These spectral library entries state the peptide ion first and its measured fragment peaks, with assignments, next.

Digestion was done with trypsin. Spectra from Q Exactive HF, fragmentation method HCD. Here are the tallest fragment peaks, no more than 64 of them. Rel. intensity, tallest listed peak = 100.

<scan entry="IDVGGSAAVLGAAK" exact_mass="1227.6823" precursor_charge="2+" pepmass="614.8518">
<productMz>120.0805 129.1018 130.0859 136.0751 141.1019 143.1174 147.1121 157.0966 158.0920 169.0968 171.1124 175.1183 183.1119 185.1642 187.1069 197.1277 198.0870 199.0704 201.1226 202.0813 215.1022 218.1490 227.1017 229.1173 229.1298 242.1490 244.1638 260.1957 282.1801 288.2020 289.1857 300.1543 302.1222 344.1553 346.2069 425.2100 443.2231 459.2903 529.2585 530.3293 534.1879 537.7587 552.7625 556.8015 558.3587 629.3952 645.3544 700.4310 701.3865 702.3751 787.4636 813.4066 830.4333 831.4191 844.4877 884.4977 901.5061 929.5007 930.4904 940.5038 1000.5661 1001.5263 1011.5453 1115.5974</productMz>
<int>15 29 17 10 7 17 28 6 5 6 7 12 16 6 18 4 5 5 90 5 5 6 7 100 7 4 5 7 5 6 5 44 8 6 24 5 12 21 5 8 5 9 5 4 14 13 5 13 5 22 12 6 23 38 20 4 55 17 25 6 13 11 5 14</int>
<ion>"" "y1-H2O" "y1-NH3" "" "" "internal AV-CO" "y1" "internal VG" "" "" "internal AV" "" "" "" "internal DV-CO" "" "" "" "a2" "internal GGS" "internal DV" "y2" "" "b2" "" "internal AAV" "" "" "" "" "y3" "" "" "" "y4" "" "" "y5" "b6" "" "" "" "" "" "y6" "y7" "" "y8" "" "" "y9" "" "" "" "y10" "" "y11" "" "" "b11" "y12" "" "b12" "y13"</ion>
</scan>
Conf.: good

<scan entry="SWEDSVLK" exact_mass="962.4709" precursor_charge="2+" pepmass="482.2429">
<productMz>102.0554 110.0717 115.0506 120.0810 129.1024 130.0654 130.0864 132.0810 136.0758 143.1180 147.1129 157.0974 159.0917 170.0598 175.1192 183.1132 185.1651 186.1239 187.0867 199.1805 200.1395 201.1235 207.1131 211.1080 217.1339 223.9610 228.1342 229.1187 235.1079 242.1866 246.1238 260.1969 274.1185 284.1246 288.2029 303.1778 314.0985 332.1091 332.1605 367.1615 385.1719 413.1669 430.2143 431.1779 443.7408 446.2961 463.9310 465.9094 466.2419 470.2614 483.9196 557.3031 561.3236 565.3098 622.3311 669.3647 672.3561 690.3673 735.4153 737.3572 799.4415 849.4595 876.4431 886.4746</productMz>
<int>6 10 33 27 35 17 18 43 66 5 30 7 26 13 19 12 5 6 58 5 6 13 11 6 7 8 14 8 7 7 100 30 33 6 23 5 9 12 5 5 6 15 16 10 5 16 8 5 13 11 13 15 21 6 16 6 18 82 14 9 5 6 6 8</int>
<ion>"imm. E" "" "" "" "y1-H2O" "" "y1-NH3" "" "" "" "y1" "" "imm. W" "" "" "" "" "" "" "" "" "" "" "" "" "" "" "" "" "y2-H2O" "a2" "y2" "b2" "" "" "" "internal EDS-H2O" "internal EDS" "" "" "" "" "y7-NH3²⁺" "internal EDSV" "" "y4" "" "" "" "" "" "" "y5" "" "" "" "y6-H2O" "y6" "" "" "" "" "y7" ""</ion>
</scan>
Conf.: firm

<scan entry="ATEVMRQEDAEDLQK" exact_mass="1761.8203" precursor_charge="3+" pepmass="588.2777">
<productMz>100.0762 101.0715 102.0556 110.0604 120.0810 127.0868 129.1024 130.0864 136.0758 145.0972 147.1129 155.0818 169.1337 173.0922 175.1190 183.1132 197.1284 201.1237 203.1030 213.0870 215.1394 231.0978 239.1065 240.1339 242.1505 257.1612 258.1446 275.1714 284.1241 284.1607 341.1822 341.2179 360.2235 388.2556 426.2722 448.6996 454.2661 470.2340 473.3085 497.2340 503.2827 510.2918 524.2582 571.3203 597.2664 613.2571 616.7966 632.3255 681.8198 731.3561 759.3411 786.8694 795.8755 818.3887 844.3441 846.3994 888.3804 896.3891 975.3795 1074.4531 1075.4576 1088.4680 1203.4967 1316.5808</productMz>
<int>47 13 27 23 9 18 54 25 9 58 39 35 11 28 25 14 11 32 14 8 8 10 9 13 10 14 27 18 22 13 24 11 14 18 9 9 19 13 10 17 17 9 100 17 9 14 9 15 25 48 9 13 60 14 12 11 15 14 15 13 14 11 35 9</int>
<ion>"" "imm. Q" "imm. E" "" "" "" "y1-H2O" "y1-NH3" "" "a2" "y1" "b2-H2O" "" "b2" "" "" "" "" "" "" "" "" "" "" "" "y2-H2O" "y2-NH3" "y2" "b3-H2O" "" "" "" "" "y3" "" "" "" "" "" "" "y4" "" "" "" "" "" "" "y5" "y11²⁺" "y12²⁺" "" "y13-H2O²⁺" "y13²⁺" "y7" "" "y14²⁺" "" "" "" "" "" "" "" ""</ion>
</scan>
Conf.: firm

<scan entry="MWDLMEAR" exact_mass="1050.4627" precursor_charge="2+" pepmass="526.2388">
<productMz>101.0709 104.0527 110.0710 115.0862 116.0703 120.0805 129.1018 130.0645 130.0858 132.0803 136.0751 143.1172 147.1117 158.0916 159.0579 159.0909 167.0808 169.0962 169.1328 170.0592 171.1120 173.1274 175.1180 183.1483 186.1229 187.0856 190.0678 197.1066 199.1792 201.1226 223.9747 225.1015 229.1170 229.1286 229.1532 245.1094 245.1287 246.1548 251.1499 261.0892 267.1151 273.1046 274.1174 285.0855 290.1304 318.1255 340.1594 360.1561 375.1965 402.2433 433.1520 452.2027 489.2009 506.2361 571.2489 571.3182 612.3446 619.3199 686.3428 717.3206 734.3461 756.4019 822.3970 920.4235</productMz>
<int>2 26 7 2 2 14 8 11 4 7 12 3 6 4 17 28 3 3 3 4 2 2 21 3 2 14 2 4 2 4 4 2 4 4 10 14 2 26 2 3 3 3 2 5 62 10 3 4 9 3 12 5 3 18 6 2 2 38 3 3 100 4 3 35</int>
<ion>"" "imm. M" "" "" "" "" "" "" "" "" "" "" "" "y1-NH3" "" "imm. W" "" "" "" "" "" "" "y1" "" "" "" "" "" "" "internal DL-CO" "" "" "internal DL" "y2-NH3" "" "y4-NH3²⁺" "internal LM" "y2" "" "internal ME" "" "" "" "" "a2" "b2" "" "internal DLM" "y3" "" "b3" "y7-NH3²⁺" "internal DLME" "y4" "" "" "" "y5" "" "y6-NH3" "y6" "" "" "y7"</ion>
</scan>
Conf.: firm